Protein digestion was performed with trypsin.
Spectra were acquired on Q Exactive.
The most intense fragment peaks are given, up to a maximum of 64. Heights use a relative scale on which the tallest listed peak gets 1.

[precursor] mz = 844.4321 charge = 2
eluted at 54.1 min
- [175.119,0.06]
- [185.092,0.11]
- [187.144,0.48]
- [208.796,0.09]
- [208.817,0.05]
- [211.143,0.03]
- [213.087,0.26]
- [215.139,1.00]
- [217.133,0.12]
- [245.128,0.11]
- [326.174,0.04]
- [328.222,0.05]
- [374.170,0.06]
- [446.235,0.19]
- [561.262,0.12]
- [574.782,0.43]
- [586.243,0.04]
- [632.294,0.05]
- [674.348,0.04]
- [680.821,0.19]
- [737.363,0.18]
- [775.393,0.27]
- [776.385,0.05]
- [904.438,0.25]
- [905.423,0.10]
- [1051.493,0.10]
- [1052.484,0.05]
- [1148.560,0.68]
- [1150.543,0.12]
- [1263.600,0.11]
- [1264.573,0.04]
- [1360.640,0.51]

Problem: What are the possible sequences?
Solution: TLLPDPFETLDAAER
Confidence: very high, 99%

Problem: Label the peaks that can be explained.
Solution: y1 at 175.119 | y4 at 446.235 | y5 at 561.262 | y6 at 674.348 | y7 at 775.393 | y8 at 904.438 | y9 at 1051.493 | y10 at 1148.560 | y10^2+ at 574.782 | y11^2+ at 632.294 | y12 at 1360.640 | y12^2+ at 680.821 | y13^2+ at 737.363 | b2 at 215.139 | b3 at 328.222 | a2 at 187.144 | int(PD-CO) at 185.092 | int(LP) at 211.143 | int(PD) at 213.087 | int(PF-CO) at 217.133 | int(PF) at 245.128 | int(PFE) at 374.170

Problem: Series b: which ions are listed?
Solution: b2 and b3.

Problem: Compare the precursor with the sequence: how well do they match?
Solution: Error +1.9 ppm vs. calculated m/z 844.4305.

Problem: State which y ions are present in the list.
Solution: y1, y4, y5, y6, y7, y8, y9, y10, y11, y12 and y13.

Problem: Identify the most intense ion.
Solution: m/z 215.139, ion b2, the first 2 residues (TL), charge 1+.